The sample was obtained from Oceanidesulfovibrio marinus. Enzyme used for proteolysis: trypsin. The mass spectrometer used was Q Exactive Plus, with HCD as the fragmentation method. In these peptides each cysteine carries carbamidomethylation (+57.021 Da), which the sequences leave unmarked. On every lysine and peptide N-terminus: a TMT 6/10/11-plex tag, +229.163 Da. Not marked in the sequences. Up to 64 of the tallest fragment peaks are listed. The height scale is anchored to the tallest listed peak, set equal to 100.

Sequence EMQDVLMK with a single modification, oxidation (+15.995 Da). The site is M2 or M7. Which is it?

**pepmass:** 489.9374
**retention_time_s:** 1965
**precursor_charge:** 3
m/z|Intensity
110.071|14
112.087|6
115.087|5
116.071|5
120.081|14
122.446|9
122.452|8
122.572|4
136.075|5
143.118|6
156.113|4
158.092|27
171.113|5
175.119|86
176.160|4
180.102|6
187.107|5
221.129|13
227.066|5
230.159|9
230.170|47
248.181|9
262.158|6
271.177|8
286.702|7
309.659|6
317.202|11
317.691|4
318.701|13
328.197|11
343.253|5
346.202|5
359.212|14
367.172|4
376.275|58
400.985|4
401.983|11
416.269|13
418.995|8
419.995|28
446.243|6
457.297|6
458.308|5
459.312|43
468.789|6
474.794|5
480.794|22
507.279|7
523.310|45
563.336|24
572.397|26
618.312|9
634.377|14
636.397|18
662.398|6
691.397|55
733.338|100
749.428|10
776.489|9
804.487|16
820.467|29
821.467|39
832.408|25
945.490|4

The location is M7: EMQDVLM[Oxidation]K. The ions y2 at 523.310, b4 at 733.338 and b5 at 832.408 fit M7 and not M2.

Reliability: 99%
Fragment assignments: 733.338 b4 | 376.275 y1 | 230.170 whole tag | 523.310 y2 | 459.312 y2-CH4SO | 572.397 y3-CH4SO | 832.408 b5 | 636.397 y3 | 359.212 b1 | 318.701 y3²⁺ | 618.312 b3 | 230.159 y2-CH4SO²⁺ | 286.702 y3-CH4SO²⁺ | 262.158 y2²⁺ | 945.490 b6